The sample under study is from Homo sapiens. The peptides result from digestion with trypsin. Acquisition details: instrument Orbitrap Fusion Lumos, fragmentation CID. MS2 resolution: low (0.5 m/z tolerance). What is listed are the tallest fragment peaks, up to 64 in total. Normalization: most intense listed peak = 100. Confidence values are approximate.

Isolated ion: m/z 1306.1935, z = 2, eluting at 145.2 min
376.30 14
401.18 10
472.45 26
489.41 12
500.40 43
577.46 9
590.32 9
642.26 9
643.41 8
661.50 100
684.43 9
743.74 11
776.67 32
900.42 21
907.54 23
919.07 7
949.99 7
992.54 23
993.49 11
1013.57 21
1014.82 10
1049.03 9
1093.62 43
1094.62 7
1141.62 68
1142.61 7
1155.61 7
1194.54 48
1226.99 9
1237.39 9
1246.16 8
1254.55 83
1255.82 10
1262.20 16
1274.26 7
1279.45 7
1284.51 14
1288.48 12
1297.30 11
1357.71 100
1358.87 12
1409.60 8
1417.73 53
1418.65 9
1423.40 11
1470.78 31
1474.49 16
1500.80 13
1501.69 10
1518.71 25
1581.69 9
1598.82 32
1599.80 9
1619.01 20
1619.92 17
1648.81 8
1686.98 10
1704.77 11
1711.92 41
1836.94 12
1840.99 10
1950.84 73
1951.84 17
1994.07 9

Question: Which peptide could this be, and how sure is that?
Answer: [+229.1629]-GNVPSSELQIYTWMDATLK[+229.1629]
Assignment confidence: very high, 99%
Lower-ranked matches: -

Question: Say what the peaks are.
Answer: 376.30 y(1); 401.18 b(2); 472.45 a(3) or y(2)-NH3; 489.41 y(2); 500.40 b(3); 590.32 y(3); 661.50 y(4); 684.43 b(5); 776.67 y(5); 900.42 b(7); 907.54 y(6); 1013.57 b(8); 1093.62 y(7); 1094.62 y(7)+i; 1141.62 b(9); 1142.61 b(9)+i; 1194.54 y(8); 1254.55 b(10); 1297.30 p-H2O²⁺; 1357.71 y(9); 1358.87 y(9)+i; 1417.73 b(11); 1418.65 b(11)+i; 1470.78 y(10); 1500.80 b(12)-H2O; 1501.69 b(12)-H2O+i; 1518.71 b(12); 1598.82 y(11); 1599.80 y(11)+i; 1704.77 b(13); 1711.92 y(12); 1840.99 y(13); 1950.84 b(15); 1951.84 b(15)+i